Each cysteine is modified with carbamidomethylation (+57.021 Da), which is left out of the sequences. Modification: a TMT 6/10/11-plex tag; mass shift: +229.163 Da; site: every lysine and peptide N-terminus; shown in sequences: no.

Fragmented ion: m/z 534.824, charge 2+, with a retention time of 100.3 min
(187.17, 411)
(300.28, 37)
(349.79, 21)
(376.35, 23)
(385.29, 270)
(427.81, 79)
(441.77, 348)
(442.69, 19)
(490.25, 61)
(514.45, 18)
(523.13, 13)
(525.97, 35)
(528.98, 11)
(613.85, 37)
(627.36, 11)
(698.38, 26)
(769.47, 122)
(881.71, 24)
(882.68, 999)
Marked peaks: y2 at 187.17, y3 at 300.28, b3 at 627.36, b4 at 698.38, b4^2 at 349.79, b5 at 769.47, b5^2 at 385.29, b6 at 882.68, b6^2 at 441.77, prec-18^2 at 525.97
Match: HFLAALPA, very high, 99%
Modified residues: only the fixed ones
Calculated monoisotopic mass: 1067.6331 Da
Explained intensity: 89%
Bonds covered: 4 of 7
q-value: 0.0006
Observed mass: 1067.633 Da

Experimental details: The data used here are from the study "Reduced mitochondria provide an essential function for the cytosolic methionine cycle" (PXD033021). Sample organism: Paratrimastix pyriformis. Sample details: material: cells; tmt channels: differential centrifugation subcellular fractions (LOPIT). The digesting enzyme was trypsin. Fragmentation was carried out by CID, with Orbitrap Fusion as the instrument. Fragment tolerance: 0.5 m/z.